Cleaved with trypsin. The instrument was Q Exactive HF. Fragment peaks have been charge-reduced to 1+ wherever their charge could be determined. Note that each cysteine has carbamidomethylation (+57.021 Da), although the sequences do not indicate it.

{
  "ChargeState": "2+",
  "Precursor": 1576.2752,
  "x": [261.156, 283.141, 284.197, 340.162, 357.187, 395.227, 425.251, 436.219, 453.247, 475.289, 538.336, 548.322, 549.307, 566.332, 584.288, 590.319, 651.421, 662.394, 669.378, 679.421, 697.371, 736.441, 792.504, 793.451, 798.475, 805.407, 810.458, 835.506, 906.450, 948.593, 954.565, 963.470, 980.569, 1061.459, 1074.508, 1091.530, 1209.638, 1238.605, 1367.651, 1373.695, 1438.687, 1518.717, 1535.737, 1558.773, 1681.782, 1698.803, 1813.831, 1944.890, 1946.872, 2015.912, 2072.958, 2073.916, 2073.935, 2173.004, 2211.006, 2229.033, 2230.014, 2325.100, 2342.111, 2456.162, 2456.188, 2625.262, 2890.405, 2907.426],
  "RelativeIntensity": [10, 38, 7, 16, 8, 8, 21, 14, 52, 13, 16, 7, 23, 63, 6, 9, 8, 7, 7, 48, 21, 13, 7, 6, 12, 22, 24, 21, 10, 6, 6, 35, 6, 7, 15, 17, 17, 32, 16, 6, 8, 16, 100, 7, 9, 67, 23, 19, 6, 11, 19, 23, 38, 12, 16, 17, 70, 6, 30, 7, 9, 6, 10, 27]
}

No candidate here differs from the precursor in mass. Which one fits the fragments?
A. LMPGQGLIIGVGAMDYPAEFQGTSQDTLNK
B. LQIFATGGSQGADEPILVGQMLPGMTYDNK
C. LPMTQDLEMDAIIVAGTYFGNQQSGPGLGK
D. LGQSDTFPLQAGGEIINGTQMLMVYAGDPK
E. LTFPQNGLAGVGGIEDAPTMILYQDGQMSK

A

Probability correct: 99%
Labelled peaks: y2+ = 261.16, internal PGQ = 283.14, internal GLI = 284.20, internal PGQG = 340.16, internal PGQGL = 453.25, y4+ = 475.29, internal PGQGLI = 566.33, b6+ = 584.29, y5+ = 590.32, a7+ = 669.38, b7+ = 697.37, y7+ = 805.41, b8+ = 810.46, y8+ = 906.45, y9+ = 963.47, b10+ = 980.57, y10-NH3+ = 1074.51, y10+ = 1091.53, y11+ = 1238.61, y12+ = 1367.65, y13+ = 1438.69, y14-NH3+ = 1518.72, y14+ = 1535.74, y15-NH3+ = 1681.78, y15+ = 1698.80, y16+ = 1813.83, y17+ = 1944.89, y18+ = 2015.91, y21-H2O+ = 2211.01, y21+ = 2229.03, y22-NH3+ = 2325.10, y22+ = 2342.11, y28-NH3+ = 2890.41, y28+ = 2907.43